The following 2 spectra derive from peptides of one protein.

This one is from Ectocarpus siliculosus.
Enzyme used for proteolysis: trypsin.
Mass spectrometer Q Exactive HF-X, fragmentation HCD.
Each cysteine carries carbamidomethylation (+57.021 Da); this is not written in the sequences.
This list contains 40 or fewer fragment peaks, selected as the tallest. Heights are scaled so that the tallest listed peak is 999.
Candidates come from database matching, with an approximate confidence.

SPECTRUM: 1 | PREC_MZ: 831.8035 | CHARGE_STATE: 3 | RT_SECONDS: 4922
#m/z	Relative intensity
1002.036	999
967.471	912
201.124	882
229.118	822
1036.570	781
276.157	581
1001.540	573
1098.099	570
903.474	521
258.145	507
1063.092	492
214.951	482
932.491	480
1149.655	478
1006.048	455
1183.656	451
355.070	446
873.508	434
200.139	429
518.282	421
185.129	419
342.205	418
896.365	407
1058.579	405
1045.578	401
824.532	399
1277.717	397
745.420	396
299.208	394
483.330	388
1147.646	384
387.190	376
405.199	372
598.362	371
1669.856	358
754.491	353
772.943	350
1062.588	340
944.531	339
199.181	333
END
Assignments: 276.157 y(2)+ | 405.199 y(3)+ | 518.282 y(4)+ | 745.420 y(6)+ | 873.508 y(7)+ | 1036.570 y(8)+ | 1149.655 y(9)+ | 1277.717 y(10)+ | 1669.856 y(13)+ | 1006.048 y(16)++ | 1062.588 y(17)++ | 1098.099 y(18)++ | 1147.646 y(19)++ | 200.139 b(2)+ | 299.208 b(3)+ | 483.330 b(5)+ | 598.362 b(6)+ | 824.532 b(8)+ | 258.145 y(2)-H2O+ | 387.190 y(3)-H2O+ | 185.129 int AL | 201.124 int LD-CO | 229.118 int LD | 342.205 int LDL | 1063.092 y(17)++ isotope
Best candidate: KAVALDLLTYQQLYKNILEEK, 99%

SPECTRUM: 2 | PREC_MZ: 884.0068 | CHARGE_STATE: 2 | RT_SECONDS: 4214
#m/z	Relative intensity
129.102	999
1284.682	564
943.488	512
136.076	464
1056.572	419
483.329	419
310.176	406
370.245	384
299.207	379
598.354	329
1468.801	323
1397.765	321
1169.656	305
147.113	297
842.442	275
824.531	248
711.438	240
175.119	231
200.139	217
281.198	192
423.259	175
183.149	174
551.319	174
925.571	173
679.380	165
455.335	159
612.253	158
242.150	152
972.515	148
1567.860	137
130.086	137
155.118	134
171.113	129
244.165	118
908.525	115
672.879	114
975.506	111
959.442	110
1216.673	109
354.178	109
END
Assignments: 147.113 y(1)+ | 310.176 y(2)+ | 423.259 y(3)+ | 551.319 y(4)+ | 679.380 y(5)+ | 842.442 y(6)+ | 943.488 y(7)+ | 1056.572 y(8)+ | 1169.656 y(9)+ | 1284.682 y(10)+ | 1397.765 y(11)+ | 1468.801 y(12)+ | 1567.860 y(13)+ | 200.139 b(2)+ | 299.207 b(3)+ | 370.245 b(4)+ | 483.329 b(5)+ | 598.354 b(6)+ | 711.438 b(7)+ | 824.531 b(8)+ | 925.571 b(9)+ | 672.879 b(12)++ | 129.102 y(1)-H2O+ | 130.086 y(1)-NH3+ | 281.198 b(3)-H2O+ | 455.335 a(5)+ | 171.113 int AV | 242.150 int QL | 136.076 immonium Y
Best candidate: KAVALDLLTYQQLYK, 99%

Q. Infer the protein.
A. ATP synthase subunit b, chloroplastic (atpG, D1J794).

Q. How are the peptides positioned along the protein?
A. KAVALDLLTYQQLYK (89-103), KAVALDLLTYQQLYKNILEEK (89-109).

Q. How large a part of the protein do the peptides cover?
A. Together they cover 21 out of 157 residues (13%).